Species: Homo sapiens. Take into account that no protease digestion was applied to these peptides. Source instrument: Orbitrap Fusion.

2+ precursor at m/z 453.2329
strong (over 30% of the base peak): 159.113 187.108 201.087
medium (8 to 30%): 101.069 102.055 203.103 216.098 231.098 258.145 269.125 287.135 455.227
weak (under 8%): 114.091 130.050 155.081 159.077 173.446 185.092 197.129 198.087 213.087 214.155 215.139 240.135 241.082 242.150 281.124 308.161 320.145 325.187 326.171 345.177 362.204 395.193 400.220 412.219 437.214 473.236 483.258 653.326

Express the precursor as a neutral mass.
904.451 Da. Working: subtract the proton mass 1.00728 from the m/z, then multiply by 2.

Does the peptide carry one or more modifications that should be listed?
No, there is none to report.

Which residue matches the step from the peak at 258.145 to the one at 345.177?
The distance between the peaks is 87.032, which fits the residue mass of serine (S), 87.032.

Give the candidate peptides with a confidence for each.
SVASQITEA (0.99)

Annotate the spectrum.
* 320.15 = y(3)
* 187.11 = b(2)
* 258.15 = b(3)
* 345.18 = b(4)
* 473.24 = b(5)
* 201.09 = y(2)-H2O
* 240.14 = b(3)-H2O
* 455.23 = b(5)-H2O
* 159.11 = a(2)
* 159.08 = AS internal
* 197.13 = IT-H2O internal
* 198.09 = SQ-H2O internal
* 203.10 = TE-CO internal
* 213.09 = TE-H2O internal
* 214.16 = QI-CO internal
* 215.14 = IT internal
* 216.10 = SQ internal
* 231.10 = TE internal
* 242.15 = QI internal
* 269.13 = ASQ-H2O internal
* 287.14 = ASQ internal
* 400.22 = ASQI internal
* 102.06 = immonium E

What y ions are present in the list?
y3.

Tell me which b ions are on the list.
b2, b3, b4 and b5.

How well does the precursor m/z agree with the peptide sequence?
The m/z calculates to 453.2324, so the error is +1.2 ppm.

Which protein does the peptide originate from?
CCR4-NOT transcription complex subunit 11 (CNOT11, Q9UKZ1), residues 259 to 267.